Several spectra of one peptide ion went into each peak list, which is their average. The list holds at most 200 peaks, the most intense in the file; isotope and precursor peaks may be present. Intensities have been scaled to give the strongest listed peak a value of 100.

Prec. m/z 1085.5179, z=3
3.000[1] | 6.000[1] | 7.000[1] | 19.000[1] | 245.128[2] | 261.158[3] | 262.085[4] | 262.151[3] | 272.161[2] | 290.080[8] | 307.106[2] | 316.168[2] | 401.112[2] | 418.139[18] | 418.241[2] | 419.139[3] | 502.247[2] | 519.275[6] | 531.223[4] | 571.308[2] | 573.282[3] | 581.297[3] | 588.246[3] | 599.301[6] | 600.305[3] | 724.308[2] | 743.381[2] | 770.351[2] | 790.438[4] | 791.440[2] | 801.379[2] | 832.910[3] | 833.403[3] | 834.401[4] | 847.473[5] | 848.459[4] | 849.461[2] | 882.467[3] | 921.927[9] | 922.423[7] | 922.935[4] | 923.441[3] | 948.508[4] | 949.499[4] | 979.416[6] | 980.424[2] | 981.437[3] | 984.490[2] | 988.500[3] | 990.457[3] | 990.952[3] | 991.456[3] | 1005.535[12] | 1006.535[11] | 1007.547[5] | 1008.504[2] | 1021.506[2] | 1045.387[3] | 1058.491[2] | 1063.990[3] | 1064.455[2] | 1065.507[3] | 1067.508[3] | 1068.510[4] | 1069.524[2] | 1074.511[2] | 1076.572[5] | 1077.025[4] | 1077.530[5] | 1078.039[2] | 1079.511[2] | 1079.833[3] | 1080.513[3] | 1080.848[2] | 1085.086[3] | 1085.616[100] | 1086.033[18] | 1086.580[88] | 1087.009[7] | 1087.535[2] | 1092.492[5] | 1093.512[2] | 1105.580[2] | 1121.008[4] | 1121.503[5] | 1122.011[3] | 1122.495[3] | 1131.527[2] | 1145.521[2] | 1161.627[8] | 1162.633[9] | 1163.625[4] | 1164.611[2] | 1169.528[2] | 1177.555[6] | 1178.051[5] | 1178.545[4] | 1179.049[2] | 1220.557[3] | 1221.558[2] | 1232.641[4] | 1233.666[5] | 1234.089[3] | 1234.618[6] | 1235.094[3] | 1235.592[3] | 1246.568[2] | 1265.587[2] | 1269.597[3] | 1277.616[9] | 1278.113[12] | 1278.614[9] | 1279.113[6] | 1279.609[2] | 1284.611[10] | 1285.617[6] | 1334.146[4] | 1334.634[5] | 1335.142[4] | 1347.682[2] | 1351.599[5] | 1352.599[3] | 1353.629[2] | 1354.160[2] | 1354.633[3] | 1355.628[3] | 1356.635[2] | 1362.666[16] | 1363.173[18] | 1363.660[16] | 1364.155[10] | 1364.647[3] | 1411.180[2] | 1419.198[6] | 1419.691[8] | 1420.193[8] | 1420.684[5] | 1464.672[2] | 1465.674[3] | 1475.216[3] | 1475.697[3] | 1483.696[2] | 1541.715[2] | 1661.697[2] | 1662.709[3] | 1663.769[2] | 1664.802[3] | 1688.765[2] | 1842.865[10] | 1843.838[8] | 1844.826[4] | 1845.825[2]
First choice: C(+57.02)EQLGLSLLNFHPGSHLMQISEEDC(+57.02)LAR
Confidence in the match: confident
Mods: carbamidomethylation on C1 and carbamidomethylation on C25
Calculated monoisotopic mass: 3253.5318 Da
Explained intensity: 41%
Bonds covered: 19 of 27
Protein match: Endonuclease 4 (nfo, P0A6C1)
Location: 98-125
Species: Escherichia coli
Residues the ladder does not order: C1-E2, P13-G14, S21-D24, C25-R28
Fragment assignments: y24(2+)+i at 1363.173; b3 at 418.139; y24(2+)+2i at 1363.660; y24(2+) at 1362.666; y22(2+)+i at 1278.113; y24(2+)+3i at 1364.155; y16 at 1842.865; y16(2+) at 921.927; y22(2+)+2i at 1278.614; y22(2+) at 1277.616; y25(2+)+i at 1419.691; y25(2+)+2i at 1420.193; y16+i at 1843.838; b2 at 290.080; y16(2+)+i at 922.423; y8 at 979.416; y22(2+)+3i at 1279.113; y20(2+) at 1177.555; y4 at 519.275; y25(2+) at 1419.198; y19(2+)+i at 1121.503; y25(2+)+3i at 1420.684; y20(2+)+i at 1178.051; y11 at 1351.599; y23(2+)+i at 1334.634; y9 at 1092.492; y16(2+)+2i at 922.935; a2 at 262.085; y19(2+) at 1121.008; y16+2i at 1844.826; y23(2+)+2i at 1335.142; y23(2+) at 1334.146; y20(2+)+2i at 1178.545; b4 at 531.223; y19(2+)+2i at 1122.011; y10 at 1220.557; y11+i at 1352.599; y19(2+)+3i at 1122.495; y17(2+)+2i at 991.456; y17(2+)+i at 990.952; y17(2+) at 990.457; y18(2+) at 1063.990; y17-H2O(2+) at 981.437; y16(2+)+3i at 923.441; p-H2O(3+)+i at 1079.833; y21(2+) at 1234.089; b5 at 588.246; y12+i at 1465.674; b3+i at 419.139; y8+i at 980.424; y9+i at 1093.512; y20(2+)+3i at 1179.049; y13(2+) at 801.379; p-H2O(3+) at 1079.511; y16+3i at 1845.825; y10+i at 1221.558; b7-H2O at 770.351; int(LM) at 245.128; y24-NH3(2+) at 1354.160; y14 at 1688.765; b3-NH3 at 401.112; y4-NH3 at 502.247; y12 at 1464.672

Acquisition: The sample was sourced from Escherichia coli. MS/MS fragmentation: HCD.